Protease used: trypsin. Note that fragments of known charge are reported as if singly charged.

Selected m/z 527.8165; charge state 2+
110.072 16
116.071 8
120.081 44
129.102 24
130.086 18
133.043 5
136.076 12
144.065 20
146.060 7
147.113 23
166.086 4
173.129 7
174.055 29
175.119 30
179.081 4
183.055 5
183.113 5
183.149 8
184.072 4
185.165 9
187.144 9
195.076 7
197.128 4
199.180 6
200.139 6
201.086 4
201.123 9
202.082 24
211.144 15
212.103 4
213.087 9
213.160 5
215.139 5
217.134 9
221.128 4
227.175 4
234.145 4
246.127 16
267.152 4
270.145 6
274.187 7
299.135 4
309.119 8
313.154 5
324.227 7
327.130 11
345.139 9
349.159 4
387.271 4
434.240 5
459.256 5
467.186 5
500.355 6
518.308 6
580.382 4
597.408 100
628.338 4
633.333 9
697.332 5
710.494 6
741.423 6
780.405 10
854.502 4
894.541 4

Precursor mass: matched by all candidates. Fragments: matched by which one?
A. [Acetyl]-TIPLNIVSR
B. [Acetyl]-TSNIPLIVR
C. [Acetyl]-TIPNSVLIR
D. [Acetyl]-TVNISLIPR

[Acetyl]-TSNIPLIVR, option B.

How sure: 0.99
Annotation:
116.071: a1
144.065: b1
175.119: y1
213.087: b2-H2O
274.187: y2
324.227: IPL internal
327.130: b3-H2O
345.139: b3
387.271: y3
500.355: y4
580.382: y5-NH3
597.408: y5
710.494: y6
894.541: y8-NH3